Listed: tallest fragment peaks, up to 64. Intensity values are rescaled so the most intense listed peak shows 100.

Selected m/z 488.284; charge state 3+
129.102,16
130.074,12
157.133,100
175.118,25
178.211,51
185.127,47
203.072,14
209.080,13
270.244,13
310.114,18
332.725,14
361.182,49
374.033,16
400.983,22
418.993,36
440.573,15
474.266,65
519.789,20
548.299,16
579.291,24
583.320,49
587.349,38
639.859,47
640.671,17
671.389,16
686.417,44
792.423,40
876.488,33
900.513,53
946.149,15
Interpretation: ALIAGHDVVLLGER [99%]
Chemical formula: C65H111N19O19 | Calculated monoisotopic mass: 1461.8304 Da | Intensity explained: 61% | Neutral mass: 1461.830 Da | Order taken from the database: A1-L2, A4-H6, D7-V8, G12-E13
Peaks accounted for:
157.13 a_2
175.12 y_1
185.13 b_2
310.11 int GHD
361.18 y_3
474.27 y_4
583.32 y_11^2
587.35 y_5
639.86 y_12^2
686.42 y_6
876.49 b_9
900.51 y_8

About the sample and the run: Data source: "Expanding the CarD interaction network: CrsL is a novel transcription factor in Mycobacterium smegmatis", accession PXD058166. Organism(s): Mycolicibacterium smegmatis. Sample conditions: material: cells; genotype: wild type (untagged); time: stationary phase (24 h); medium: Middlebrook 7H9 with 0.2% glycerol and 0.05% Tween 80; extract: anti-FLAG immunoprecipitation eluate. Cleaved with trypsin. Fragmentation was carried out by HCD, with Orbitrap Fusion Lumos as the instrument.